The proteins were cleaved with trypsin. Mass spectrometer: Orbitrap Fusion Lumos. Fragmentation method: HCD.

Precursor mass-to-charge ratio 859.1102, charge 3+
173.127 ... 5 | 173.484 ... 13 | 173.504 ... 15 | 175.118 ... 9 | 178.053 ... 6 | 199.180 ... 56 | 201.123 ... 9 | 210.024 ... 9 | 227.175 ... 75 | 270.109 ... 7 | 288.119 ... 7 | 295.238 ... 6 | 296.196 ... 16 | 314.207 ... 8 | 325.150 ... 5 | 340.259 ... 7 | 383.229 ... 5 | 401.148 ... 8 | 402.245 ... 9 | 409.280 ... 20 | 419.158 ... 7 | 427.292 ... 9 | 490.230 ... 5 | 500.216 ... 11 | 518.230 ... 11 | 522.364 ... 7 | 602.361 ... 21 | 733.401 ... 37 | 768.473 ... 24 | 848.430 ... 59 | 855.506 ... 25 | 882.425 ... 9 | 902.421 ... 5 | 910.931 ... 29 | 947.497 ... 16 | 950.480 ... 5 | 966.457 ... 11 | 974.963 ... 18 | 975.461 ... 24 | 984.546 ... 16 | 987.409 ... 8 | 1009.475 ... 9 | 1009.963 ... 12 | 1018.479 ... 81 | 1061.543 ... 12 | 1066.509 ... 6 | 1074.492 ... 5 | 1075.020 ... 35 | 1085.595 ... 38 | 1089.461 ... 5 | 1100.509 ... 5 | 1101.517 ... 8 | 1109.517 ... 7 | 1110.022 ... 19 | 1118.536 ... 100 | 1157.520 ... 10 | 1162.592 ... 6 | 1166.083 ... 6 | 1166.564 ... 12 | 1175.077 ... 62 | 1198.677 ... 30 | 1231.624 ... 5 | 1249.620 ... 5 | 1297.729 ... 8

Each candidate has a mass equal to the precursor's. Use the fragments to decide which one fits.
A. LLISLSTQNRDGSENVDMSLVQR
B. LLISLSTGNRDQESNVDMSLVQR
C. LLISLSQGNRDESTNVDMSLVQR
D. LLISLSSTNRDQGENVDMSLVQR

The answer is C, LLISLSQGNRDESTNVDMSLVQR.

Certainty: 99%
Ions assigned:
173.127 int(IS-CO)
175.118 y1
199.180 a2
201.123 int(IS)
227.175 b2
296.196 int(LIS-H2O)
314.207 int(LIS)
340.259 b3
402.245 y3
409.280 b4-H2O
427.292 b4
522.364 b5-H2O
602.361 y5
733.401 y6
848.430 y7
882.425 y15^2+
902.421 y16-NH3^2+
910.931 y16^2+
947.497 y8
966.457 y17-NH3^2+
974.963 y17^2+
975.461 y17^2+ M+1
1009.475 y18-H2O^2+
1009.963 y18-NH3^2+
1018.479 y18^2+
1061.543 y9
1066.509 y19-NH3^2+
1075.020 y19^2+
1110.022 y20-NH3^2+
1118.536 y20^2+
1162.592 y10
1166.083 y21-H2O^2+
1166.564 y21-NH3^2+
1175.077 y21^2+
1231.624 y22^2+
1249.620 y11
Probably co-isolated: EASMVITESPAALQLR, charge 2, m/z 858.45; its peaks: b3 288.119, b4 419.158, b5 518.230, y7 768.473, y8 855.506, y9 984.546, y10 1085.595, y11 1198.677